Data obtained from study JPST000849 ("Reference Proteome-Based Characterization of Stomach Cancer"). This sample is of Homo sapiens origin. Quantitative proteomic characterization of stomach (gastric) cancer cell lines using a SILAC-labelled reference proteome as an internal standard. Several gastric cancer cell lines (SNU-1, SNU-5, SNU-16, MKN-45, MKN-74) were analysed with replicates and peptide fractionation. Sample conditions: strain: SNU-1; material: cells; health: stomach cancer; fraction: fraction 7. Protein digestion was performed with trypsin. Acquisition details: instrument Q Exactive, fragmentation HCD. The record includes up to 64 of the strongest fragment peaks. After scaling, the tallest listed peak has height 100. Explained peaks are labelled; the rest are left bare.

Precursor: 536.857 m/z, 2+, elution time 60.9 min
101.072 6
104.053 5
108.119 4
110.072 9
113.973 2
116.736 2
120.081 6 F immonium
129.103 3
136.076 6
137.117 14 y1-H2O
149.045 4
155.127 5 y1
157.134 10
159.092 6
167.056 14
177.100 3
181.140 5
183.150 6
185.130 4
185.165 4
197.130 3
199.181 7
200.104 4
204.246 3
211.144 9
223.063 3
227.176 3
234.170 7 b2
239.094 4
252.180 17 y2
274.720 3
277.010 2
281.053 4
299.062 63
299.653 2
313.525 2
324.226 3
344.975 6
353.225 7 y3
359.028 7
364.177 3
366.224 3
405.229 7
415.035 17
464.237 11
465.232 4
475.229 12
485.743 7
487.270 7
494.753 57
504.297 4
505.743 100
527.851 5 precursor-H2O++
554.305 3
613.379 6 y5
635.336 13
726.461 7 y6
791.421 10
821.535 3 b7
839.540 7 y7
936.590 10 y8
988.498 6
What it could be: {"K(+8.01)PLIIFTPK(+8.01)": 0.80, "none of these": 0.20}
Observed mass: 1071.699 Da